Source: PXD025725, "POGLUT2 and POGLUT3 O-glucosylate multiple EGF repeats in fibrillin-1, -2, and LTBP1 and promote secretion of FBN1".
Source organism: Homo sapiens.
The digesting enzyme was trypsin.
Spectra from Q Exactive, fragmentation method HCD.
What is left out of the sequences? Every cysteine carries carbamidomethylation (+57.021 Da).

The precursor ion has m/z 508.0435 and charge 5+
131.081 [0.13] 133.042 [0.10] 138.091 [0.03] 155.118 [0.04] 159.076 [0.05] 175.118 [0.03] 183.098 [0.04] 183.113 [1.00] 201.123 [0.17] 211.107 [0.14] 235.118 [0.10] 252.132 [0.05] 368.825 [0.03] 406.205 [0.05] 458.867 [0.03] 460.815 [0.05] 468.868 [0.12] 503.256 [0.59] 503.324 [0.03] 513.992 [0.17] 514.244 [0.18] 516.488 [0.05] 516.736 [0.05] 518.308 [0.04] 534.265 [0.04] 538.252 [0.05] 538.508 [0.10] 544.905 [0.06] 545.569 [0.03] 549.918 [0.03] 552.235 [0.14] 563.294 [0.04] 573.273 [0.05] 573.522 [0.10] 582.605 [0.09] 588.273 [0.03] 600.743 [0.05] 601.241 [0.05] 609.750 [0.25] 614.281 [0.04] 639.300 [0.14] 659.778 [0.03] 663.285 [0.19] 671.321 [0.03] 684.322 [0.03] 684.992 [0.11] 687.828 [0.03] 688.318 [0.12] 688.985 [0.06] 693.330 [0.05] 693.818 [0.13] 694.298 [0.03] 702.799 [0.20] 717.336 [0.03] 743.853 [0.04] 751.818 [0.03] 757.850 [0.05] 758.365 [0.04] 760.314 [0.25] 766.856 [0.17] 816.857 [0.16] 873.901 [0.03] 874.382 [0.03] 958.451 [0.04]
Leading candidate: EVGTPHGIILDSVDAAFICPGSSR plus a potassium ion in place of a proton (+37.956 Da), site not determined
Confidence: tentative
Observed mass: 2535.181 Da
Peak annotations: 133.042 = imm(C(cam)) | 175.118 = y1 | 201.123 = a2 | 211.107 = b2-H2O | 252.132 = y5^2+ | 406.205 = y4 | 503.256 = y5 | 518.308 = internal PHGII | 600.743 = y11-H2O^2+ | 601.241 = y11-NH3^2+ | 609.750 = y11^2+ | 663.285 = y6 | 684.992 = y19^3+ | 702.799 = y13^2+ | 717.336 = y20^3+ | 758.365 = y7-H2O | 760.314 = y14^2+ | 816.857 = y15^2+ | 958.451 = y18^2+